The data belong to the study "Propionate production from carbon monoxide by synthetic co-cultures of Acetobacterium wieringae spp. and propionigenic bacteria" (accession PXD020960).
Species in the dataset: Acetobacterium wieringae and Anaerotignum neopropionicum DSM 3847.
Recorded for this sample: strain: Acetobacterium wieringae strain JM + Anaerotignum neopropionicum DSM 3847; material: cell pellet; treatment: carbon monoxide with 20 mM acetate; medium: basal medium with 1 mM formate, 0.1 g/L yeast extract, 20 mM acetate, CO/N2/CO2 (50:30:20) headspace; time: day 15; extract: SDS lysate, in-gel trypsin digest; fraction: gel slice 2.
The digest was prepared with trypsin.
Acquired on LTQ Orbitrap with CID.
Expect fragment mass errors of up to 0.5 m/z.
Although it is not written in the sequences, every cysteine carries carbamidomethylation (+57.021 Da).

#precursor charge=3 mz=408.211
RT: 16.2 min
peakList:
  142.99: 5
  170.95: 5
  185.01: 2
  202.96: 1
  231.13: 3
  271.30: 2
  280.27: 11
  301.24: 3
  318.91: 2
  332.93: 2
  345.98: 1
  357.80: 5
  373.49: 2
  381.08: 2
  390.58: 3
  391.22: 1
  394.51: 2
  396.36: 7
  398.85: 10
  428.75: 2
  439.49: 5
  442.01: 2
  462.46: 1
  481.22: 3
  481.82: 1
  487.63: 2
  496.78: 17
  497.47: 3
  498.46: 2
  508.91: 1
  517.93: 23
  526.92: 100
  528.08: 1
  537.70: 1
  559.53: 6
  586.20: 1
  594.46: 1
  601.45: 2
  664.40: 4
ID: GIGIHGEPGTER
Probability: 0.99
Modifications: none
Cleavages seen: 2 of 11
Protein's organism: Acetobacterium wieringae
Observed mass: 1221.611 Da
Residues whose order the peaks leave open: G1-I2, G3-E7, P8-R12
What each peak is:
y5++: 280.27
y10++: 526.92
b7: 664.40
y10-H2O++: 517.93